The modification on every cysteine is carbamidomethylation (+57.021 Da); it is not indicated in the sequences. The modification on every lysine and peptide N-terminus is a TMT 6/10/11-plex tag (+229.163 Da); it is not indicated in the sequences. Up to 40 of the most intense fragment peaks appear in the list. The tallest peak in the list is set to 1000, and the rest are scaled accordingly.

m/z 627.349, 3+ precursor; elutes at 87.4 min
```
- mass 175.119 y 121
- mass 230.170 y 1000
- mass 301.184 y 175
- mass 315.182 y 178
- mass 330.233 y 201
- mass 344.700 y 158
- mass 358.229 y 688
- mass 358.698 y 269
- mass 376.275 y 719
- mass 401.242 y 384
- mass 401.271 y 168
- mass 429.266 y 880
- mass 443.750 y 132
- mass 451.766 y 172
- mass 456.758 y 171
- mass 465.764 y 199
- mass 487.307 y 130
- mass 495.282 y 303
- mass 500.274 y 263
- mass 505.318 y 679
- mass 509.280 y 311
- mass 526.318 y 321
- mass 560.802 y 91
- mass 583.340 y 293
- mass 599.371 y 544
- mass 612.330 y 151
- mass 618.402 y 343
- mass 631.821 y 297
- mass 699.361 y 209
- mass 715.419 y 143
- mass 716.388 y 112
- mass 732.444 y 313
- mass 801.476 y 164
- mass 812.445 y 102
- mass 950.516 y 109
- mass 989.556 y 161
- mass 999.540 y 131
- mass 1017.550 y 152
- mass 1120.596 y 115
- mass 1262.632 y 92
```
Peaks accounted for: 230.170 (whole tag), 315.182 (b(3) 2+), 358.698 (b(4) 2+), 376.275 (y(1)), 456.758 (b(6)-H2O 2+), 465.764 (b(6) 2+), 487.307 (y(2)-H2O), 500.274 (b(7)-H2O 2+), 505.318 (y(2)), 509.280 (b(7) 2+), 612.330 (b(3)-NH3), 618.402 (y(3)), 631.821 (b(9) 2+), 699.361 (b(4)-NH3), 715.419 (y(4)-NH3), 716.388 (b(4)), 732.444 (y(4)), 812.445 (b(5)-NH3), 950.516 (y(6)), 989.556 (a(7)), 999.540 (b(7)-H2O), 1017.550 (b(7)), 1262.632 (b(9))
Best candidate: RNESLTSMNLEK
Confidence: 0.99
Elemental formula: C73[13C]8H140N20[15N]2O26S
Theoretical neutral mass: 1879.0239 Da
Bonds covered: 8 of 11
Order not fixed by the main ion series: R1-E3, L5-T6

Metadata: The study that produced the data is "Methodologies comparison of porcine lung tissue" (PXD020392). Sample: Sus scrofa domesticus. Experimental condition: material: lung tissue; tmt mix: control and hydrogen sulfide inhalation lung samples; fraction: fraction 4. Proteolytic enzyme: trypsin. Fragmentation: HCD; instrument: Orbitrap Fusion Lumos.